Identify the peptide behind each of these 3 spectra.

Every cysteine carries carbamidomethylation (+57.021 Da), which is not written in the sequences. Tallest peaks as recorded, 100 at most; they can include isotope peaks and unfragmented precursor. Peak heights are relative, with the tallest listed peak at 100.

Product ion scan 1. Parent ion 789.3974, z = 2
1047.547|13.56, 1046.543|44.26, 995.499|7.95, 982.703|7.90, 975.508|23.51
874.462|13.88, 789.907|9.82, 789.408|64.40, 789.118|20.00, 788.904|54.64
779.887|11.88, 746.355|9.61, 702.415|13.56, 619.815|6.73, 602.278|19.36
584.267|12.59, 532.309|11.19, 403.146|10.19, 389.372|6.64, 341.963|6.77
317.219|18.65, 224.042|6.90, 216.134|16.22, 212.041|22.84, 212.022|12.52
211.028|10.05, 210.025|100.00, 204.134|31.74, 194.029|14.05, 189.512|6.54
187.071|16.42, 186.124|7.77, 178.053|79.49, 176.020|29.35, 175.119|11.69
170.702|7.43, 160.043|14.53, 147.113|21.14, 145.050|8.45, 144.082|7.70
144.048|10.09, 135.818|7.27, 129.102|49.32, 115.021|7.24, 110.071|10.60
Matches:
#1 ADESKATGDGLSQLGK with an M+1 precursor | 0.99
Mods: none
Molecular formula: C64H109N19O27
Order not shown by the fragments: A1-D2, E3-S4, G8-D9, G10-L11, S12-Q13
Peak annotations:
y1	147.113
y2	204.134
y3	317.219
y5	532.309
y7	702.415
y9	874.462
y10	975.508
y11	1046.543
b2	187.071
b4	403.146
b6	602.278
y1-H2O	129.102
y2-H2O	186.124
b6-H2O	584.267
p-H2O++	779.887
y11 M+1	1047.547

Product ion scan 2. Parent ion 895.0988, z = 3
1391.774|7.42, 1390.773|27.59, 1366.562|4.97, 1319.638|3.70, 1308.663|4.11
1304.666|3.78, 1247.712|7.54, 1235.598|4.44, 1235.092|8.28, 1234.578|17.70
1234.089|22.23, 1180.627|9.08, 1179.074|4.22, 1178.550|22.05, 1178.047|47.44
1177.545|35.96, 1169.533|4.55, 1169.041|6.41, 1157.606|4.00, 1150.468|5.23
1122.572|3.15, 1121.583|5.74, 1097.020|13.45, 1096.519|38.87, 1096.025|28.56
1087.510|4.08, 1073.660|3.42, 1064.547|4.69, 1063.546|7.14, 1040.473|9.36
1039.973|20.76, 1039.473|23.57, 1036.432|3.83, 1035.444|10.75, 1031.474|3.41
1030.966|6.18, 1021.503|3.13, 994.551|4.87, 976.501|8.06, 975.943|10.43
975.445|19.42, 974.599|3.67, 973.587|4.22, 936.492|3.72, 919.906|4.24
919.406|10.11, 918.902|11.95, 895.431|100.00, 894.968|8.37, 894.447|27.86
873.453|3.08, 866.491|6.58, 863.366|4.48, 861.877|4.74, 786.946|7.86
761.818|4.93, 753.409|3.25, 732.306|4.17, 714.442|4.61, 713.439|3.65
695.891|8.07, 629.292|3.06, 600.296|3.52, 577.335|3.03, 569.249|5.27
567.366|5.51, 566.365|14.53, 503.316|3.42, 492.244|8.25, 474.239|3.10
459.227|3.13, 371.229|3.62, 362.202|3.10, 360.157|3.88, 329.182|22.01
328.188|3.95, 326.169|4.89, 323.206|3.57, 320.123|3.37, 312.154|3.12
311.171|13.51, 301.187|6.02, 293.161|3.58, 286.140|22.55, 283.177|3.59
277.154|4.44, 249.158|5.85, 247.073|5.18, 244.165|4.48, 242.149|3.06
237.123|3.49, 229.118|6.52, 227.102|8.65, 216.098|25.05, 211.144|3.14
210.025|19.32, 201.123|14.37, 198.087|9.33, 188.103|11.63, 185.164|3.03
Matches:
#1 NTLYLQMSKVRSEDTALYYCAR with an M+1 precursor | 0.85
Mods: only the fixed ones
Molecular formula: C116H184N32O37S2
Order not shown by the fragments: N1-T2, M7-L17, Y19-R22
Peak annotations:
y4	569.249
y5	732.306
y16++	975.445
y17++	1039.473
y18++	1096.025
y19++	1177.545
y20++	1234.089
b2	216.098
b3	329.182
b4	492.244
y17-NH3++	1030.966
y18-NH3++	1087.510
y19-NH3++	1169.041
b2-H2O	198.087
b3-H2O	311.171
b3-NH3	312.154
b4-H2O	474.239
a2	188.103
a3	301.187
y16++ M+1	975.943
y17-NH3++ M+1	1031.474
y17++ M+1	1039.973
y17++ M+2	1040.473
y18++ M+1	1096.519
y18++ M+2	1097.020
y19-NH3++ M+1	1169.533
y19++ M+1	1178.047
y19++ M+2	1178.550

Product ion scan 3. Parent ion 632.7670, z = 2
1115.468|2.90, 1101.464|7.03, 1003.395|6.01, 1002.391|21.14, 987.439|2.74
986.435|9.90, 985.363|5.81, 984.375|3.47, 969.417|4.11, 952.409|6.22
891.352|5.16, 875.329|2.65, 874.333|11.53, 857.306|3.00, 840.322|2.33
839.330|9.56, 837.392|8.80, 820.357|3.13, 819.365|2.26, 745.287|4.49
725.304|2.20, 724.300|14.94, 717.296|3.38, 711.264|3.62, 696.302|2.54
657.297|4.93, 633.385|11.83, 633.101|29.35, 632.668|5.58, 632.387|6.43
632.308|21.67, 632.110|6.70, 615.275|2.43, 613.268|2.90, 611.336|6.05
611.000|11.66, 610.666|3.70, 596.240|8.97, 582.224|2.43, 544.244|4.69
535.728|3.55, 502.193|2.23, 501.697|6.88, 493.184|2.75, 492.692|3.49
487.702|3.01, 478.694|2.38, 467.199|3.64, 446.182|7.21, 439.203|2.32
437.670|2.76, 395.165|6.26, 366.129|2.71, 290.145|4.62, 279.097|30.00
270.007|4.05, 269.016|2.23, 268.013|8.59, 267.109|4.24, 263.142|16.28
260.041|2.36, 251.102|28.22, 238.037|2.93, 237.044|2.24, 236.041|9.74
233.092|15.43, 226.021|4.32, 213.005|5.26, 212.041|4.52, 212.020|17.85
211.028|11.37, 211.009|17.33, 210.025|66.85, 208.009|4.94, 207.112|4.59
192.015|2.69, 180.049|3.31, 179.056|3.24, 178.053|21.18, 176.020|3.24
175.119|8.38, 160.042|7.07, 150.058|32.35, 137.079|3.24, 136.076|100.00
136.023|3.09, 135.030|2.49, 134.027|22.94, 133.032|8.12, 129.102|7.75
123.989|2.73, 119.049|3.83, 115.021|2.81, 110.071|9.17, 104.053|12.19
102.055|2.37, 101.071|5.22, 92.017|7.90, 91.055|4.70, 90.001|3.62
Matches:
#1 YDSNQHEQLM | 0.99
Mods: none
Molecular formula: C52H77N15O20S
Order not shown by the fragments: N4-Q5
Peak annotations:
y1	150.058
y2	263.142
y5	657.297
y8	986.435
y9	1101.464
b2	279.097
b3	366.129
b6	745.287
b7	874.333
b7++	437.670
b8	1002.391
b8++	501.697
b9	1115.468
y8-NH3	969.417
b7-NH3	857.306
b8-H2O	984.375
b8-NH3	985.363
b8-H2O++	492.692
b8-NH3++	493.184
a2	251.102
a6	717.296
internal HE	267.109
internal QHE	395.165
internal SNQH	467.199
immonium Q	101.071
immonium E	102.055
immonium M	104.053
immonium H	110.071
immonium Y	136.076
immonium Y M+1	137.079
b7 M+1	875.329
y8 M+1	987.439
b8 M+1	1003.395

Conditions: Biological source: Arabidopsis thaliana. Arabidopsis plants expressing tagged URT1 or a mutant form (m1URT1) were used for immunoprecipitation with formaldehyde crosslinking, followed by LC-MS/MS to find URT1 interacting proteins. Tagged-URT1 pull-downs were compared with control pull-downs from Col-0 or GFP-only plants. Proteins were subjected to digestion with trypsin.